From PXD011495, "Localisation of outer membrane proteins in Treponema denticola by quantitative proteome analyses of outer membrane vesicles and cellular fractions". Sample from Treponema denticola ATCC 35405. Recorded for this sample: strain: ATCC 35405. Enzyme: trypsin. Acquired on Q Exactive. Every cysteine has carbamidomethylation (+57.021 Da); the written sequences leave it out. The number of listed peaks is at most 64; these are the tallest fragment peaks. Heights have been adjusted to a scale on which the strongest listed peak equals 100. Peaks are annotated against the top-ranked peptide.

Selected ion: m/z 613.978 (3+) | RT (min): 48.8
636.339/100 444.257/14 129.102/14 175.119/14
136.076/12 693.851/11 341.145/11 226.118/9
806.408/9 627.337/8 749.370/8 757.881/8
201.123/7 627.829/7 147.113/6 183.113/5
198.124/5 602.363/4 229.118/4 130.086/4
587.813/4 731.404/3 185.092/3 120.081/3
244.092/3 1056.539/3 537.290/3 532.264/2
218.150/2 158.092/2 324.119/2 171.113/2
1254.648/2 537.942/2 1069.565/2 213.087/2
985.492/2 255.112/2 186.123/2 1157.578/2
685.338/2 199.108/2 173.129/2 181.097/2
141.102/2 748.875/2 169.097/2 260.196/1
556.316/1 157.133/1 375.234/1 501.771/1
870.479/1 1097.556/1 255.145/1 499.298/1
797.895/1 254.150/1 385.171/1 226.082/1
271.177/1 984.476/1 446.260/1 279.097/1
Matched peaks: 175.119 is y1, 375.234 is y3, 602.363 is y6, 731.404 is y7, 444.257 is y8++, 501.771 is y9++, 537.290 is y10++, 587.813 is y11++, 636.339 is y12++, 693.851 is y13++, 757.881 is y14++, 806.408 is y15++, 537.942 is y15+++, 229.118 is b2, 158.092 is y1-NH3, 271.177 is y2-NH3, 870.479 is y8-NH3, 1056.539 is y10-NH3, 1254.648 is y12-NH3, 627.337 is y12-H2O++, 627.829 is y12-NH3++, 685.338 is y13-NH3++, 748.875 is y14-H2O++, 749.370 is y14-NH3++, 797.895 is y15-NH3++, 201.123 is a2, 171.113 is internal GI, 181.097 is internal PT-H2O, 185.092 is internal DP-CO, 198.124 is internal PQ-CO, 199.108 is internal PT, 213.087 is internal DP, 226.118 is internal PQ, 244.092 is internal QD, 341.145 is internal DPQ, 385.171 is internal DPTA
Candidates, best first:
  IDPQDPTADREGGISLR: 0.99
Modifications: none; Formula: C76H126N24O29; Calculated mass: 1838.9123 Da; Matched intensity: 77%; Backbone bonds with an ion: 12 of 16; Stretches of unproven order: I1-D2, G12-I14, S15-L16